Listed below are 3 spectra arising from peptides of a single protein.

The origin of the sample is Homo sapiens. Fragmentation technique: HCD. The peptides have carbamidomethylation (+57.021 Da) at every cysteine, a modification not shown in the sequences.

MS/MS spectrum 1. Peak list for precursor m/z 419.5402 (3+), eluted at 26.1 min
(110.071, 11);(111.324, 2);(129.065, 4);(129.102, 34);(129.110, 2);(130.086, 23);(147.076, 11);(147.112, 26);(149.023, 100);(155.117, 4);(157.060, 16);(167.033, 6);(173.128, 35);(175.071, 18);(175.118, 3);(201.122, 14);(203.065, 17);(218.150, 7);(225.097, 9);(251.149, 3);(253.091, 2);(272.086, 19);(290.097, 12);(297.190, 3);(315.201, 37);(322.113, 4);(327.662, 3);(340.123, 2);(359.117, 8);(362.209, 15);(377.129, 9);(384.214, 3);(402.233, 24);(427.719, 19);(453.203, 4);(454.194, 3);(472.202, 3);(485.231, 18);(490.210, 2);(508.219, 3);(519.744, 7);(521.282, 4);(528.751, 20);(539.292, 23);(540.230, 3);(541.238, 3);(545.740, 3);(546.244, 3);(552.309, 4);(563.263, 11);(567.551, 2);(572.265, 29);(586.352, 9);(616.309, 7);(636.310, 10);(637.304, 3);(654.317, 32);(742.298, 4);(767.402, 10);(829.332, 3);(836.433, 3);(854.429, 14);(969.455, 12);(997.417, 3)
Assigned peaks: y1 at 147.112; y2 at 218.150; y3 at 315.201; y4 at 402.233; y5 at 539.292; y6 at 654.317; y6^2 at 327.662; y7 at 767.402; y8 at 854.429; y8^2 at 427.719; y9 at 969.455; y9^2 at 485.231; y10^2 at 528.751; y11^2 at 572.265; b2 at 201.122; b5 at 490.210; y1-18 at 129.102; y1-17 at 130.086; y3-18 at 297.190; y5-18 at 521.282; y6-18 at 636.310; y8-18 at 836.433; y10-18^2 at 519.744; y11-18^2 at 563.263; b5-18 at 472.202; a2 at 173.128; int(SS-28) at 147.076; int(SS-18) at 157.060; int(SS) at 175.071; int(SD) at 203.065; int(HS) at 225.097; int(DH) at 253.091; int(SSD-18) at 272.086; int(SSD) at 290.097; int(DHS-18) at 322.113; int(DHS) at 340.123; int(SSDS) at 377.129; immonium H at 110.071
Sequence: ISSDSIDHSPAK
P(correct): 99%

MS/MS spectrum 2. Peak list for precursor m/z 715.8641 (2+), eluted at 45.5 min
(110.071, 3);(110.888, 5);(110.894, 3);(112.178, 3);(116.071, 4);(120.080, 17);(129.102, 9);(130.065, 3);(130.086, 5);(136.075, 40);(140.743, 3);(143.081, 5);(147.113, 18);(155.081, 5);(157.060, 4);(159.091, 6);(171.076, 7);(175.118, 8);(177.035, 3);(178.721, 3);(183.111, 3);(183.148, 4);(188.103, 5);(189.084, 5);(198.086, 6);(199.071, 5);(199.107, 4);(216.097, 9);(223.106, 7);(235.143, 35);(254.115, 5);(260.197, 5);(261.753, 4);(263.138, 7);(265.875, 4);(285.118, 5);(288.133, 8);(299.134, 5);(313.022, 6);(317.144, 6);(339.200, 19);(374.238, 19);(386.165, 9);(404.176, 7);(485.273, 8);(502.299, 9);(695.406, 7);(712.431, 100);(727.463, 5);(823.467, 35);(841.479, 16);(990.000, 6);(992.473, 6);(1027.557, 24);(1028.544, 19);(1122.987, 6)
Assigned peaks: y1 at 147.113; y2 at 260.197; y3 at 374.238; y4 at 502.299; y6 at 712.431; y7 at 841.479; y8 at 1027.557; b2 at 189.084; b4 at 404.176; y1-18 at 129.102; y1-17 at 130.086; y4-17 at 485.273; y6-17 at 695.406; y7-18 at 823.467; b2-18 at 171.076; b3-18 at 285.118; b4-18 at 386.165; int(TN-28) at 188.103; int(TN-18) at 198.086; int(TN) at 216.097; int(TW) at 288.133; int(TNT-18) at 299.134; int(TNT) at 317.144; int(PLQ) at 339.200; immonium W at 159.091
Sequence: STNTWEPLQNLK
P(correct): 99%

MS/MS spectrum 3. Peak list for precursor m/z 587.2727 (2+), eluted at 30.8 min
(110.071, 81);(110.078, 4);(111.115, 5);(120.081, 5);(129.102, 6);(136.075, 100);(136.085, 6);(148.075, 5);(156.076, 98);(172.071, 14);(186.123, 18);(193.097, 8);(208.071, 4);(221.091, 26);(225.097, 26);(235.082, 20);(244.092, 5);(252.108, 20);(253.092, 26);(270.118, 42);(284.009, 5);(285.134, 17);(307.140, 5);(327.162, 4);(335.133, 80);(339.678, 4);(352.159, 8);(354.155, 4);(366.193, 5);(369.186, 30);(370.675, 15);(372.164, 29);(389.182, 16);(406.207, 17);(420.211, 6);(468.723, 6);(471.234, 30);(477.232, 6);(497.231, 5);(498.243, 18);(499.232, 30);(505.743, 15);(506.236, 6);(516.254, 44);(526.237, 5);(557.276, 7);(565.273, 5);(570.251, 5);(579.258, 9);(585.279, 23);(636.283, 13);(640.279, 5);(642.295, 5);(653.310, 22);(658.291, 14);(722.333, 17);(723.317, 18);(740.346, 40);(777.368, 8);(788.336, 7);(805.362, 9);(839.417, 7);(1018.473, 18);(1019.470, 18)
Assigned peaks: y1 at 156.076; y2 at 270.118; y3 at 369.186; y4 at 516.254; y5 at 653.310; y5^2 at 327.162; y6 at 740.346; y6^2 at 370.675; y7 at 839.417; y7^2 at 420.211; y8^2 at 477.232; y9^2 at 505.743; b2 at 221.091; b3 at 335.133; b6 at 658.291; b7 at 805.362; b9 at 1018.473; y2-18 at 252.108; y2-17 at 253.092; y3-17 at 352.159; y4-18 at 498.243; y4-17 at 499.232; y5-17 at 636.283; y6-18 at 722.333; y6-17 at 723.317; y8-17^2 at 468.723; y9-17^2 at 497.231; b6-18 at 640.279; b7-17 at 788.336; a2 at 193.097; a3 at 307.140; a7 at 777.368; int(GN) at 172.071; int(SH) at 225.097; int(HF) at 285.134; int(SHF-18) at 354.155; int(SHF) at 372.164; int(VSHF) at 471.234; immonium H at 110.071; immonium F at 120.081; immonium Y at 136.075; b9+i at 1019.470
Sequence: YGNVSHFVNH
P(correct): 99%

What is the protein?
Histone-lysine N-methyltransferase SUV39H2 (SUV39H2, Q9H5I1).

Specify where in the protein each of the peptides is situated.
STNTWEPLQNLK (74-85), YGNVSHFVNH (322-331), ISSDSIDHSPAK (380-391).

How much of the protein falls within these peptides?
Residues covered: 34; residues in the protein: 410; coverage: 8%.